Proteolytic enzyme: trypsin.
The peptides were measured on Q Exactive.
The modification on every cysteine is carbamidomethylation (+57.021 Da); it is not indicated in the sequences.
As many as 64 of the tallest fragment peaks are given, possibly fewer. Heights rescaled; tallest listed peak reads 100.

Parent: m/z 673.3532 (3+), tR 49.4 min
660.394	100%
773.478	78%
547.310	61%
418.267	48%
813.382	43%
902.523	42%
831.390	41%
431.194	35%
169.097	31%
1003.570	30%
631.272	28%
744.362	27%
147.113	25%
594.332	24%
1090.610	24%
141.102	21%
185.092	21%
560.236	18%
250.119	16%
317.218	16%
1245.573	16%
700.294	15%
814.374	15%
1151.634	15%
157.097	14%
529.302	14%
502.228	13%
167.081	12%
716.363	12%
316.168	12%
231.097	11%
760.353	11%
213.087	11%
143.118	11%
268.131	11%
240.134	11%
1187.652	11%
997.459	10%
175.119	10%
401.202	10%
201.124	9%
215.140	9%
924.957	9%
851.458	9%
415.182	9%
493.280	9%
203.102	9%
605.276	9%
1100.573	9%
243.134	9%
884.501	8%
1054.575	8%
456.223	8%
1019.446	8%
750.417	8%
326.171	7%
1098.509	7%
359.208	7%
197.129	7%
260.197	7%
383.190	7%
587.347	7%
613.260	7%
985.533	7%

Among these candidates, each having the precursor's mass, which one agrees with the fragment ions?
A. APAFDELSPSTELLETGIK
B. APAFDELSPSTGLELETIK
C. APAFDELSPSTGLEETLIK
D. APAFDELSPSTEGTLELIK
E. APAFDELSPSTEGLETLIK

Final answer: A, APAFDELSPSTELLETGIK. Matched b and y fragment ions: 19 for A, 13 for B, 13 for C, 15 for D and 15 for E.

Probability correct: 99%
Annotated peaks: 147.113 -> y1, 260.197 -> y2, 317.218 -> y3, 418.267 -> y4, 547.310 -> y5, 660.394 -> y6, 773.478 -> y7, 902.523 -> y8, 1003.570 -> y9, 1090.610 -> y10, 1187.652 -> y11, 594.332 -> y11 2+, 169.097 -> b2, 240.134 -> b3, 502.228 -> b5, 631.272 -> b6, 744.362 -> b7, 831.390 -> b8, 1245.573 -> b12, 201.124 -> y4-NH3 2+, 529.302 -> y5-H2O, 884.501 -> y8-H2O, 493.280 -> y9-H2O 2+, 613.260 -> b6-H2O, 813.382 -> b8-H2O, 997.459 -> b10-H2O, 1098.509 -> b11-H2O, 141.102 -> a2, 716.363 -> a7, 157.097 -> internal SP-CO, 167.081 -> internal SP-H2O, 185.092 -> internal SP, 203.102 -> internal TE-CO, 213.087 -> internal TE-H2O, 215.140 -> internal EL-CO, 231.097 -> internal TE, 243.134 -> internal EL, 316.168 -> internal PAF, 401.202 -> internal LETG, 415.182 -> internal PSTE, 431.194 -> internal PAFD, 560.236 -> internal PAFDE